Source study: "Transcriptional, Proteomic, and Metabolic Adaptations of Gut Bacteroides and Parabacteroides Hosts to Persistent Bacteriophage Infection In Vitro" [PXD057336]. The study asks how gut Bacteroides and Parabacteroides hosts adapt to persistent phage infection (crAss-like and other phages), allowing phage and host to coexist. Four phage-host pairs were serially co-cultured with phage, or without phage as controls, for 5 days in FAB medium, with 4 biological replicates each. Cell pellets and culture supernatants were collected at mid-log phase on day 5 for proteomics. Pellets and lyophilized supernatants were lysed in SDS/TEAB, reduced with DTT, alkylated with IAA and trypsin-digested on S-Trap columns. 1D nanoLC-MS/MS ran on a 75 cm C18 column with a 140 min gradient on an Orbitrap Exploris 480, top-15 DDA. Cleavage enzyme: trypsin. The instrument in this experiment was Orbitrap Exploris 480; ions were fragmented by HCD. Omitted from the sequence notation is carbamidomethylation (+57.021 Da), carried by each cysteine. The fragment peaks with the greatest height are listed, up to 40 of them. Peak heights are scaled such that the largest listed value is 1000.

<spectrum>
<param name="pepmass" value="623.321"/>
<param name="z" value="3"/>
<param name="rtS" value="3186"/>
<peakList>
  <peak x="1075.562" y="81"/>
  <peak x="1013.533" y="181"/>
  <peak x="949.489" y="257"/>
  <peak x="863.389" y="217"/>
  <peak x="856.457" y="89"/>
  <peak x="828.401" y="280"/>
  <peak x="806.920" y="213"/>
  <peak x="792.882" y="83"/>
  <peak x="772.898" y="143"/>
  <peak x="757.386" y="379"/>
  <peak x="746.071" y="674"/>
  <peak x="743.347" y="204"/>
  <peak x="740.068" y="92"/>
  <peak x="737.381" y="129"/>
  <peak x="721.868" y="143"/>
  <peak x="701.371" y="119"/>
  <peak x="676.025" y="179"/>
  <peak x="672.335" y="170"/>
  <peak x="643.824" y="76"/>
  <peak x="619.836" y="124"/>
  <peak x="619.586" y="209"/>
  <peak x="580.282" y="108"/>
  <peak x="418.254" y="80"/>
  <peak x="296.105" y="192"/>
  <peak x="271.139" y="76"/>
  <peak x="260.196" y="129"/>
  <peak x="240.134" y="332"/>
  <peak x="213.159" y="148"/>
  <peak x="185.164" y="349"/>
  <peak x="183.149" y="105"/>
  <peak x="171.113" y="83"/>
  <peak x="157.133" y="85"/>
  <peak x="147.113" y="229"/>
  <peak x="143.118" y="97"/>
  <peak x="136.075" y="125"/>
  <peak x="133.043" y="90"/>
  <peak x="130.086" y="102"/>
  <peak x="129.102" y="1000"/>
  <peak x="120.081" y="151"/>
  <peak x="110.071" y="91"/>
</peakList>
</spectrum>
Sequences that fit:
1. VIAVCSYGETKEEALAK 90%
Modified residues: only the fixed ones | Elemental formula: C81H134N20O28S | Protein: Phosphoribosylamine--glycine ligase (purD, A0A414KYW1) | Protein positions: 385-401 | Residues the ladder does not order: V1-I2, C5-Y7, G8-A16
Ion assignments: {"129.102": "y1-H2O", "130.086": "y1-NH3", "133.043": "immonium C(cam)", "136.075": "immonium Y", "147.113": "y1", "185.164": "a2", "213.159": "b2", "743.347": "y13 2+", "792.882": "y14 2+", "828.401": "y15 2+", "1075.562": "y10"}